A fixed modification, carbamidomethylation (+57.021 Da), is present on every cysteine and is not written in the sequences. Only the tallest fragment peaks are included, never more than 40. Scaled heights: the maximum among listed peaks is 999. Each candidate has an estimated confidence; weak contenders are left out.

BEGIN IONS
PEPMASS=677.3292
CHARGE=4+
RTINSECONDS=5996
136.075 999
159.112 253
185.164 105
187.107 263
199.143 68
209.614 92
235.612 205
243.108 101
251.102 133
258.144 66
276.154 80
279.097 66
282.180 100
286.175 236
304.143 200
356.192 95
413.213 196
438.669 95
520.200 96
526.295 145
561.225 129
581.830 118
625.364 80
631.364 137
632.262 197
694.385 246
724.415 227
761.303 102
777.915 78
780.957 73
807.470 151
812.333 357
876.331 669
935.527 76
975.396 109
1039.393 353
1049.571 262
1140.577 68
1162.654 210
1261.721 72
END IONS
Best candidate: not identified

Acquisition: Sample species: Nitrososphaera viennensis EN76. Recorded for this sample: strain: EN76; material: membrane protein complex (ammonia monooxygenase band); treatment: DSSO cross-linking; medium: freshwater medium with ammonium chloride and pyruvate, continuous culture; extract: DDM membrane extract, BN-PAGE band 7. Protein digestion was performed with trypsin. The fragmentation method was HCD, and the measurements were made on Q Exactive HF.